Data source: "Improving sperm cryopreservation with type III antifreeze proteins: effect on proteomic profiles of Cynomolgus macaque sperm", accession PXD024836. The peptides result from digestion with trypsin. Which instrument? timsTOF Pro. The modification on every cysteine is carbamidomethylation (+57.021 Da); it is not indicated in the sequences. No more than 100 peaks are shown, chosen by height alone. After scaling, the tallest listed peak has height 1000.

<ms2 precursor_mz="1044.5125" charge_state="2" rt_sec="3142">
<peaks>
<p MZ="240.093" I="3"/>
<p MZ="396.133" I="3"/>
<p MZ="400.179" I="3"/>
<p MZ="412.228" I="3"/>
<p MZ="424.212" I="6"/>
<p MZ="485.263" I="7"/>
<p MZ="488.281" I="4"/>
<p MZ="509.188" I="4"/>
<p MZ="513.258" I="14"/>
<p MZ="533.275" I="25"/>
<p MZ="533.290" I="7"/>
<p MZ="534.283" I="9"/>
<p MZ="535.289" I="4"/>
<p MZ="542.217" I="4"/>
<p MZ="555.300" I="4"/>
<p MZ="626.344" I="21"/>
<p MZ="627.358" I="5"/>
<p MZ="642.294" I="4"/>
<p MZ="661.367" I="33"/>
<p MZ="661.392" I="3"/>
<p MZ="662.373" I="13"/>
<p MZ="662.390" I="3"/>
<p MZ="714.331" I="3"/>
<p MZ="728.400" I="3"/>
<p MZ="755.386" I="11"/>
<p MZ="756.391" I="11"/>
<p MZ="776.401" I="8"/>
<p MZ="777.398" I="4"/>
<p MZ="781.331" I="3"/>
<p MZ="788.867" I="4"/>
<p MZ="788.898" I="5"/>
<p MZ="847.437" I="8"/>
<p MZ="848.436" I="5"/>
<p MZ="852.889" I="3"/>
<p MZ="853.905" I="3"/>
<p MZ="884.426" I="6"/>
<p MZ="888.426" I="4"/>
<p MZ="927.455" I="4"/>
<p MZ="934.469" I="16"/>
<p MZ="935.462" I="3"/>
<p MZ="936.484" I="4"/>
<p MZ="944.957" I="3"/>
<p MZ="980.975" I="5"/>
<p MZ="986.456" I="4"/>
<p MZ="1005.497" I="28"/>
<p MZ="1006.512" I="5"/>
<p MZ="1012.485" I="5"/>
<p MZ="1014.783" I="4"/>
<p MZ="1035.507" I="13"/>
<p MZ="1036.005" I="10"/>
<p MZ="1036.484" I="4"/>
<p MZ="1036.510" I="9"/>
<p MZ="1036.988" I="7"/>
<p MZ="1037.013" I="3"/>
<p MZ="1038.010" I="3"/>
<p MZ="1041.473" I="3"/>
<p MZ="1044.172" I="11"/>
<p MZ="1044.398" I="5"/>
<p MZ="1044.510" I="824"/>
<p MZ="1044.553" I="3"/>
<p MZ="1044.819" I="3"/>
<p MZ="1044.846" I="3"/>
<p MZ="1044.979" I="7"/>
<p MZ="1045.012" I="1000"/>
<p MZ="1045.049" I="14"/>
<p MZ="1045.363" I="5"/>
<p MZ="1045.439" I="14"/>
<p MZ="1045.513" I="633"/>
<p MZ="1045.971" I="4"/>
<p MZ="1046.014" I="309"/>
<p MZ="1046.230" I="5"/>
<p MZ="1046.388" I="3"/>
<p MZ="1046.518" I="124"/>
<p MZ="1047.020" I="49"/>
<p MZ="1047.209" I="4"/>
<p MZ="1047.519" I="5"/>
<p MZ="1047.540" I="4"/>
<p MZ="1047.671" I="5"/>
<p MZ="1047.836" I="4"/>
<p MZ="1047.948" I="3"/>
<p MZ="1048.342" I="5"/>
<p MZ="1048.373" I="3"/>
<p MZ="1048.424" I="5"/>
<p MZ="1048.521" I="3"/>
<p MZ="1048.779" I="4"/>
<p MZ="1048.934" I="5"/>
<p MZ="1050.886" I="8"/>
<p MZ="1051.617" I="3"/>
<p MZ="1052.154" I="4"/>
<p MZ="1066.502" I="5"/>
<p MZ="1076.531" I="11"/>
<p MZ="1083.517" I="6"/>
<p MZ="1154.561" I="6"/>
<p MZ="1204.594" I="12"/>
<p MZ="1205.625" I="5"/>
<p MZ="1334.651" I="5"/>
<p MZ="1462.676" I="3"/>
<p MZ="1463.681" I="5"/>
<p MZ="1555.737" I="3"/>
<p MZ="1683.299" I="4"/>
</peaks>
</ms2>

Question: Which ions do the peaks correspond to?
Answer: 533.29 [y4], 661.37 [y5], 776.40 [y6], 847.44 [y7], 934.47 [y8], 1005.50 [y9], 1076.53 [y10], 1204.59 [y11], 1462.68 [y13], 852.89 [y15^2], 888.43 [y16^2], 944.96 [y17^2], 513.26 [b6], 626.34 [b7], 755.39 [b8], 884.43 [b9], 1012.49 [b10], 1083.52 [b11], 1154.56 [b12], 1555.74 [b16], 1066.50 [b11-NH3], 1035.51 [prec-H2O^2], 1044.51 [prec^2], 400.18 [int(EQAA)], 662.37 [y5 iso1], 756.39 [b8 iso1], 777.40 [y6 iso1], 848.44 [y7 iso1], 1036.01 [prec-H2O^2 iso1], 1036.51 [prec-H2O^2 iso2], 1037.01 [prec-H2O^2 iso3], 1463.68 [y13 iso1]

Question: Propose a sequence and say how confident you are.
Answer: {"GAALAELEEQAASADKPNFR": "99%"}

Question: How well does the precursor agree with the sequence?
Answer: The mass error is -8.6 ppm, as the calculated m/z is 1044.5214.

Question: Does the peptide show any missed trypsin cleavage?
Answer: Missed sites: 0.